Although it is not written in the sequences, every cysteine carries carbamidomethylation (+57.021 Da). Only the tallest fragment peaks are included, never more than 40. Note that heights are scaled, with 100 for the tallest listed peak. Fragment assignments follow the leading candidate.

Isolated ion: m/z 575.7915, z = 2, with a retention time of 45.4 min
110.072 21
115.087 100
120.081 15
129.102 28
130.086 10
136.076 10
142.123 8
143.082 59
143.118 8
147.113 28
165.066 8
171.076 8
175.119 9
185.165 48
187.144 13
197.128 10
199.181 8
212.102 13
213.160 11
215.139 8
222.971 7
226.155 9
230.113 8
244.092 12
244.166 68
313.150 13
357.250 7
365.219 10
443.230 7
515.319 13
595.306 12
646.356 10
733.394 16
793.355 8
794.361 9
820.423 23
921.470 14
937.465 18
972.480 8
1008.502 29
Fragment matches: y1 +K (147.113), y2 +P (244.166), y3 +L (357.250), y5 +GT (515.319), y6 +M (646.356), y7 +S (733.394), y8 +S (820.423), y9 +T (921.470), y10 +S (1008.502), b1 +(+43.01)-V (143.082), b2 +S (230.113), y1-H2O (129.102), y1-NH3 (130.086), y2-H2O (226.155), b2-H2O (212.102), b3-H2O (313.150), a1 (115.087), int. TL-CO (187.144), int. TL-H2O (197.128), int. TL (215.139)
Match: (+43.01)-VSTSSMGTLPK
Match confidence: 0.99
Calculated monoisotopic mass: 1149.5700 Da | Precursor mass error: -1.3 ppm | Explained intensity: 66% | Backbone bonds with an ion: 9 of 10 | From protein: Hydroxymethylglutaryl-CoA lyase, mitochondrial (HMGCL, P35914)

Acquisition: The sample was taken from Homo sapiens. Sample conditions: material: liver tissue; method: LC-MS/MS, Q Exactive HF. Fragmentation was done with HCD.